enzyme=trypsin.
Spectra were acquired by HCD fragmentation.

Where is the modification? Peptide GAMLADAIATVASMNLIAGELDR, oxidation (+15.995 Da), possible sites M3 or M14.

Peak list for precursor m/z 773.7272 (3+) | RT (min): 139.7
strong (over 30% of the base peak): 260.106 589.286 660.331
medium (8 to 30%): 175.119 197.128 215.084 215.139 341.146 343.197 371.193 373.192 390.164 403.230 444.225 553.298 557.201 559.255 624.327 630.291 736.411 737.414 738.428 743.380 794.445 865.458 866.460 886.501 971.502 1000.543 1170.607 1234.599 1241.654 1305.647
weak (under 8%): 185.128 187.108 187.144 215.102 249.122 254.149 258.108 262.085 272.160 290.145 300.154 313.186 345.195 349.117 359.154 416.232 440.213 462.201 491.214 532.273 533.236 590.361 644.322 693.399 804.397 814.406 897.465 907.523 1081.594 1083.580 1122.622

M14 fits b3 at 260.106, b8 at 743.380 and y12 at 1305.647; the alternative, M3, fails to. The modification sits at M14, so the peptide is GAMLADAIATVASM[+15.9949]NLIAGELDR.

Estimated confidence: 0.99
Peak annotations: {"y1": 175.119, "LA internal": 185.128, "ATV-H2O internal": 254.149, "ADA internal": 258.108, "b3": 260.106, "M[+15.9949]N internal": 262.085, "ATV internal": 272.160, "y2": 290.145, "LAD internal": 300.154, "ATVA internal": 343.197, "a4": 345.195, "SM[+15.9949]N internal": 349.117, "LADA internal": 371.193, "b4": 373.192, "y3": 403.230, "a5": 416.232, "b5": 444.225, "SM[+15.9949]NL internal": 462.201, "y4": 532.273, "b6": 559.255, "b7": 630.291, "y12-H2O++": 644.322, "y6": 660.331, "b8": 743.380, "b9": 814.406, "y8": 886.501, "y9": 1000.543, "y10-CH4SO": 1083.580, "y11-CH4SO": 1170.607, "y11": 1234.599, "y12-CH4SO": 1241.654, "y12": 1305.647}